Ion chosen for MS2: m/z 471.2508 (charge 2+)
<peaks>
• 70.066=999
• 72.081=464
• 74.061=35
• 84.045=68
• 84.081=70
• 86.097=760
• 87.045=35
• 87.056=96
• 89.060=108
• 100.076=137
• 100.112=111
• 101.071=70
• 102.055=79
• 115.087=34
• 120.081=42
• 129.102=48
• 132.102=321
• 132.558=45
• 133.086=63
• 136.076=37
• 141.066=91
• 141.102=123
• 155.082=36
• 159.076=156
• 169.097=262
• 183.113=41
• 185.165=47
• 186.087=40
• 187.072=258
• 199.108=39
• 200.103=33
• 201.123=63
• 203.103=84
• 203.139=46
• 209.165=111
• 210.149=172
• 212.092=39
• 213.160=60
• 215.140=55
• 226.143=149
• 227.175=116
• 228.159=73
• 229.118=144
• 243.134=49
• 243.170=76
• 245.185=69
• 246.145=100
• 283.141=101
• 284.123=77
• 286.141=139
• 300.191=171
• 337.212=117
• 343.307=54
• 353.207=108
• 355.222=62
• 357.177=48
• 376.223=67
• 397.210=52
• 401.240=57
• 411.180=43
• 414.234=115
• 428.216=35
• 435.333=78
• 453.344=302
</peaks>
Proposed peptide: GEVLEPANL
ID confidence: near certain
Also possible: n/a
Elemental formula: C41H68N10O15
Theoretical neutral mass: 940.4866 Da
Intensity explained: 58%
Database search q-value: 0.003
Protein: V-type proton ATPase subunit D (ATP6V1D, Q9Y5K8)
Protein's organism: Homo sapiens
Precursor neutral mass: 940.487 Da
Ions assigned: 70.066 is imm(P) | 72.081 is imm(V) | 84.045 is imm(E-H2O) | 86.097 is imm(L/I) | 87.056 is imm(N) | 102.055 is imm(E) | 132.102 is y1 | 141.102 is internal PA-CO | 159.076 is a2 | 169.097 is internal PA | 185.165 is internal VL-CO | 186.087 is internal AN | 187.072 is b2 | 213.160 is internal VL | 215.140 is internal LE-CO | 229.118 is y2-NH3 | 243.134 is internal LE | 246.145 is y2 | 283.141 is internal PAN | 286.141 is b3 | 397.210 is y4-NH3 | 414.234 is y4

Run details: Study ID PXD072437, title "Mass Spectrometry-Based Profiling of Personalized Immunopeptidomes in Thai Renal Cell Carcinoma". Sample: Homo sapiens. Sample conditions: material: kidney tumour tissue; clinical group: renal cell carcinoma; extract: HLA class I immunopeptides (W6/32 immunoprecipitation); fraction: 2. Prep note: protease digestion skipped. The instrument was Q Exactive HF.